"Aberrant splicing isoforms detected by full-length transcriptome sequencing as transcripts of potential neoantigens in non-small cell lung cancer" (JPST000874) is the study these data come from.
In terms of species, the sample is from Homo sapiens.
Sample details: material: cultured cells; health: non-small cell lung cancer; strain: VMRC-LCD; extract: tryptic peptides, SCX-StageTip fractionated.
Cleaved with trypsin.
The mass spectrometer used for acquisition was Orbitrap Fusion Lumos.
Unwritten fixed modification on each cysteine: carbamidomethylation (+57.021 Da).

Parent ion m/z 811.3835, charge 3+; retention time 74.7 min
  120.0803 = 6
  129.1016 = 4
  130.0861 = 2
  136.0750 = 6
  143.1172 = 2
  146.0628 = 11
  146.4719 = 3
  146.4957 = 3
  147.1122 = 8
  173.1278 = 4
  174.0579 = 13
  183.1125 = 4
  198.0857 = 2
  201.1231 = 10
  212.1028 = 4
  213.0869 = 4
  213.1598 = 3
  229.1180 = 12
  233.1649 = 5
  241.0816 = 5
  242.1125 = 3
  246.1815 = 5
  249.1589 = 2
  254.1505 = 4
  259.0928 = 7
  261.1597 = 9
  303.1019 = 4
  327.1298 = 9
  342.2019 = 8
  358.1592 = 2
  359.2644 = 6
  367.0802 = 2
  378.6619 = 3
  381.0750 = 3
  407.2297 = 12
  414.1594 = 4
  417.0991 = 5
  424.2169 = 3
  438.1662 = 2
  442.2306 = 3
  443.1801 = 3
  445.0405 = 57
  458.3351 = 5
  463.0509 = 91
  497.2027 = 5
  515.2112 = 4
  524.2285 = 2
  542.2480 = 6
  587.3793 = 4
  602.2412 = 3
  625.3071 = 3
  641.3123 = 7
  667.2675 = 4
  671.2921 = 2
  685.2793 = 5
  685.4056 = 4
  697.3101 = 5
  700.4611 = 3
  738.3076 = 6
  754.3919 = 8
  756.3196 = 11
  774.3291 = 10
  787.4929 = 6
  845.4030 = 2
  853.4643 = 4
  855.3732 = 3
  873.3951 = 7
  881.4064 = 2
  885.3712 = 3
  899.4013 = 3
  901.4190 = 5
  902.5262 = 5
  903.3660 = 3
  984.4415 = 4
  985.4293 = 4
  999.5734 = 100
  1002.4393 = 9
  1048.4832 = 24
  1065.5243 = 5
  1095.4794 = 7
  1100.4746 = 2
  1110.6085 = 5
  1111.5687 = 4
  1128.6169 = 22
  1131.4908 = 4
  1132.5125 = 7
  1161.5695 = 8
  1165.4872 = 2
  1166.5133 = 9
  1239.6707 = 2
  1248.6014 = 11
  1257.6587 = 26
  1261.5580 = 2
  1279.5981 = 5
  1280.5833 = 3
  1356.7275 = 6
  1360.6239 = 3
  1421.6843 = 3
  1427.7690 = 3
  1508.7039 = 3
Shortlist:
1. (ac)-MEPNDSTSTAVEEPDSLEVLVK (0.99)
Chemical formula: C102H166N24O42S
Theoretical neutral mass: 2431.1312 Da
Intensity explained: 37%
Bonds covered: 15 of 21
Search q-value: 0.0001
Protein: Large proline-rich protein BAG6 (BAG6, P46379)
Position in protein: 1-22
Protein's organism: Homo sapiens
Order taken from the database: P3-T9
Marked peaks:
- 129.1016: y1-H2O
- 130.0861: y1-NH3
- 146.0628: a1
- 147.1122: y1
- 174.0579: b1
- 246.1815: y2
- 303.1019: b2
- 327.1298: internal PND
- 342.2019: internal LEV
- 358.1592: internal VEE
- 359.2644: y3
- 414.1594: internal PNDS
- 458.3351: y4
- 515.2112: internal PNDST
- 542.2480: internal PDSLE
- 587.3793: y5
- 602.2412: internal PNDSTS
- 641.3123: internal PDSLEV
- 700.4611: y6
- 787.4929: y7
- 902.5262: y8
- 999.5734: y9
- 1065.5243: y20++
- 1110.6085: y10-H2O
- 1128.6169: y10
- 1257.6587: y11
- 1356.7275: y12
- 1427.7690: y13